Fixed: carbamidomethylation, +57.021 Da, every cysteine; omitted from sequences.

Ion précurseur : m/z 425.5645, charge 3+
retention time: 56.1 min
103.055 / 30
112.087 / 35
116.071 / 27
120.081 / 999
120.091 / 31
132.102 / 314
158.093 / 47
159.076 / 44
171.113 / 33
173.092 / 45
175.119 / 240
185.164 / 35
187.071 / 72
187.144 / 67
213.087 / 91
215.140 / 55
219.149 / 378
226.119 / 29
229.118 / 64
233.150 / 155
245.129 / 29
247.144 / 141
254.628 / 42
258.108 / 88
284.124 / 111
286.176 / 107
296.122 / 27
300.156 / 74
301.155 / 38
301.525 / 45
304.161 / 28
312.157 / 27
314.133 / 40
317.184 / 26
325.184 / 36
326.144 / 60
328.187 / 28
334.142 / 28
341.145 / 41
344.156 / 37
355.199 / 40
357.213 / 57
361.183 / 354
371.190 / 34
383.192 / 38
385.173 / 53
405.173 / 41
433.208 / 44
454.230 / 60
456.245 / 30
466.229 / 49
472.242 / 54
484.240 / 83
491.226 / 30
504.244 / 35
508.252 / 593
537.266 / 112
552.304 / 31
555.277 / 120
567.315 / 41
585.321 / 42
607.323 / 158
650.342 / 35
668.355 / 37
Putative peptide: TPDAVALVFGER
Chance of being right: 99%
Runners-up: -
Formula: C57H91N15O18 | Precursor error: +3.9 ppm | Matched intensity: 70% | Cleavages seen: 9 of 11 | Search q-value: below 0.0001 | From protein: Amino acid adenylation domain-containing protein (OGH68_30815, A0ABY6IFC3) | Residues: 2642-2653 | Species: Streptomyces peucetius
What each peak is:
112.087,imm(R-NH3)
120.081,imm(F)
158.093,y1-NH3
159.076,internal-DA-CO
171.113,a2
175.119,y1
187.071,internal-DA
213.087,internal-PD
219.149,internal-VF-CO
247.144,internal-VF
254.628,y4²⁺
284.124,internal-PDA
296.122,b3-H2O
304.161,y2
314.133,b3
334.142,internal-FGE
344.156,y3-NH3
361.183,y3
383.192,internal-PDAV
385.173,b4
433.208,internal-VFGE
454.230,internal-PDAVA
456.245,a5
466.229,b5-H2O
484.240,b5
491.226,y4-NH3
508.252,y4
537.266,b6-H2O
555.277,b6
567.315,internal-PDAVAL
607.323,y5
650.342,b7-H2O
668.355,b7

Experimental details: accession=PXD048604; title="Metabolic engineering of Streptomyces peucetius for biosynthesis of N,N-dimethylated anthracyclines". Species sampled: Streptomyces peucetius subsp. caesius. The protease here was trypsin. Setup: Q Exactive HF, HCD.